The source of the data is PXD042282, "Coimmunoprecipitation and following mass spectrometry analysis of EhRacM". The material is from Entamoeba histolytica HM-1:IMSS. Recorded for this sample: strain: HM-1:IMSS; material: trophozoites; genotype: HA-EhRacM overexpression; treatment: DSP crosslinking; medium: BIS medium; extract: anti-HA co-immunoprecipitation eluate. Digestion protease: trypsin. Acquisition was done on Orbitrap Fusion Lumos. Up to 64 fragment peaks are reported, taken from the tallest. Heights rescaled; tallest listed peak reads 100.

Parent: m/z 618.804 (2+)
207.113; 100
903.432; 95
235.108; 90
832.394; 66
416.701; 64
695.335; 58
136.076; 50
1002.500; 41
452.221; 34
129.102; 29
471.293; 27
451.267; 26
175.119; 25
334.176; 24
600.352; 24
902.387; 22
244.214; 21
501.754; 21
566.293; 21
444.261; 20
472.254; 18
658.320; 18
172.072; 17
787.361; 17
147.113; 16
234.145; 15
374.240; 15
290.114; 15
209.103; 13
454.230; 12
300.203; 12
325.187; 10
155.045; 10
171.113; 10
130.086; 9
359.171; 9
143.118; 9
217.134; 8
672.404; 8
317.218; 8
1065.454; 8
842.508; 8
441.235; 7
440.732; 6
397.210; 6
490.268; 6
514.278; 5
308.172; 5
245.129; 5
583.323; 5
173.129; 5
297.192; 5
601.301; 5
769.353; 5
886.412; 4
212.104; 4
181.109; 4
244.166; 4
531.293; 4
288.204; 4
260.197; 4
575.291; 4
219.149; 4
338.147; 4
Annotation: 175.119 -> y1 +R; 288.204 -> y2 +I; 451.267 -> y3 +Y; 566.293 -> y4 +D; 695.335 -> y5 +E; 832.394 -> y6 +H; 416.701 -> y6++; 903.432 -> y7 +A; 452.221 -> y7++; 1002.500 -> y8 +V; 501.754 -> y8++; 575.291 -> y9++ +F; 235.108 -> b2 +SF; 334.176 -> b3 +V; 886.412 -> y7-NH3; 207.113 -> a2; 143.118 -> internal VA-CO; 171.113 -> internal VA; 181.109 -> internal AH-CO; 209.103 -> internal AH; 308.172 -> internal VAH; 338.147 -> internal AHE; 136.076 -> imm(Y)
Candidate sequences:
1. SFVAHEDYIR (confidence 0.99)
Matched intensity: 63%
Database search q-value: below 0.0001
Protein match: Coatomer subunit beta' (EHI_004590, A0A8U0WQ02)
Residues whose order the peaks leave open: none
Likely interfering peptide: GNYDEGFGYSK (2+), giving 147.113 -> y1; 172.072 -> b2; 234.145 -> y2; 397.210 -> y3; 454.230 -> y4; 601.301 -> y5; 658.320 -> y6; 787.361 -> y7; 902.387 -> y8; 1065.454 -> y9